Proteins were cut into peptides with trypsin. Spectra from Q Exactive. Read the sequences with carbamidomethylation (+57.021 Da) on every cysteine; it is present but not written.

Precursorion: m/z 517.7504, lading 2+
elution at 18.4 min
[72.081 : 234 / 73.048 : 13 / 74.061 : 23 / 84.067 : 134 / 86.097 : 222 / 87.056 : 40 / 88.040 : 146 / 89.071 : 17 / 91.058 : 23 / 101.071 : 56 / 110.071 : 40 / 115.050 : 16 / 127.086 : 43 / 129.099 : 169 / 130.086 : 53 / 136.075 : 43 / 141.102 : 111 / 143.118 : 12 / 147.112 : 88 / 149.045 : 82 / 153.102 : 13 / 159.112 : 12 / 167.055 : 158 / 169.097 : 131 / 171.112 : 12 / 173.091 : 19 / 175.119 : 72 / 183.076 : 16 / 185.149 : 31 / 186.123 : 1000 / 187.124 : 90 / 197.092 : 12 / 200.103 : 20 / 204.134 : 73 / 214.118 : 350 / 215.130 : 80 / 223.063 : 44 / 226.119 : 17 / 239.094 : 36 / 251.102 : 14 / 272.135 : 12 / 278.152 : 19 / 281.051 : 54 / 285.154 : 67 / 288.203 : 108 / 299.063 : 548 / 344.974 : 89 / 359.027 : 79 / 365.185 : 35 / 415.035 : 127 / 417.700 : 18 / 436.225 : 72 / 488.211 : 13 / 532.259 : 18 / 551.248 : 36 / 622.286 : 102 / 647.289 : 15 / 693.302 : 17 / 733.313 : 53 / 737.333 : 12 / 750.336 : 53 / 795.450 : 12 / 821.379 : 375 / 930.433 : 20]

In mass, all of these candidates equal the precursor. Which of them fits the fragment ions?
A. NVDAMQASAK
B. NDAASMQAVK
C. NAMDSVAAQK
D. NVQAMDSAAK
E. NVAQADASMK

Option E.

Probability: 99%
Identified fragments: 72.081 (imm(V)); 87.056 (a1); 88.040 (imm(D)); 101.071 (imm(Q)); 130.086 (y1-NH3); 143.118 (internal-VA-CO); 147.112 (y1); 171.112 (internal-VA); 186.123 (a2); 197.092 (b2-NH3); 200.103 (internal-AQ); 214.118 (b2); 278.152 (y2); 285.154 (b3); 365.185 (y3); 436.225 (y4); 551.248 (y5); 622.286 (y6); 733.313 (y7-NH3); 750.336 (y7); 821.379 (y8)